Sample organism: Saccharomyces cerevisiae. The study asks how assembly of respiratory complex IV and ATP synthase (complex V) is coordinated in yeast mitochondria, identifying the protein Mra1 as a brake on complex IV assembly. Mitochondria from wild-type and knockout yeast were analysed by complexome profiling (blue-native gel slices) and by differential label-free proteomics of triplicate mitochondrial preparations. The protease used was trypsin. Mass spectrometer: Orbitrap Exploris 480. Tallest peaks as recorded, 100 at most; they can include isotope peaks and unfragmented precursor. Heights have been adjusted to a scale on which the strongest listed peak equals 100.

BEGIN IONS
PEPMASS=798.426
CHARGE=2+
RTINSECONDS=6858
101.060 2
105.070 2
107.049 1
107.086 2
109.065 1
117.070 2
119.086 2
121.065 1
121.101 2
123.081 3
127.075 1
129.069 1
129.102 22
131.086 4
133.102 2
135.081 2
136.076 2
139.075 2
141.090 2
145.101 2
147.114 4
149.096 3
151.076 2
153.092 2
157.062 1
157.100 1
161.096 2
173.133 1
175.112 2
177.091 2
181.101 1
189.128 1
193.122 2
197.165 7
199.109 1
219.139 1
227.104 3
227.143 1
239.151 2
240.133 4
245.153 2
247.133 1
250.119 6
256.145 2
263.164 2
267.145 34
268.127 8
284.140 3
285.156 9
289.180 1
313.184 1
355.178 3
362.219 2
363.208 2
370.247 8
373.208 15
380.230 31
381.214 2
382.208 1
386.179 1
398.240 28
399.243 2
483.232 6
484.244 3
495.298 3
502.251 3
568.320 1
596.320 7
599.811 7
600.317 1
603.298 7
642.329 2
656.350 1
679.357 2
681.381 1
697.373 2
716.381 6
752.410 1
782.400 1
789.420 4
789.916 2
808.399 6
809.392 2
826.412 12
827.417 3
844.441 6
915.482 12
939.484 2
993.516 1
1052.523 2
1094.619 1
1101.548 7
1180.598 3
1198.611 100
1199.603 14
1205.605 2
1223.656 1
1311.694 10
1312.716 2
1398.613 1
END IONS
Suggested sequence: [+27.9949]-QKLPWAQLTEPEK, medium, 65%; or QK[+27.9949]LPWAQLTEPEK, very low, 25%
Protein: Cytochrome c oxidase subunit 5A, mitochondrial (COX5A, P00424)
Location: 57-69
Organism: Saccharomyces cerevisiae
Neutral mass: 1594.837 Da
Ion assignments for the first candidate:
147.114	y1
373.208	y3
502.251	y4
603.298	y5
716.381	y6
844.441	y7
915.482	y8
1101.548	y9
1198.611	y10
599.811	y10(2+)
1311.694	y11
656.350	y11(2+)
157.062	b1
285.156	b2
398.240	b3
495.298	b4
681.381	b5
752.410	b6
1223.656	b10
129.102	y1-H2O
484.244	y4-H2O
1180.598	y10-H2O
267.145	b2-H2O
268.127	b2-NH3
380.230	b3-H2O
381.214	b3-NH3
370.247	a3
789.420	parent-H2O(2+)
199.109	EP-CO internal
227.104	EP internal
256.145	PW-CO internal
284.140	PW internal
355.178	PWA internal
483.232	PWAQ internal
596.320	PWAQL internal
399.243	b3 M+1
600.317	y10(2+) M+1
789.916	parent-H2O(2+) M+1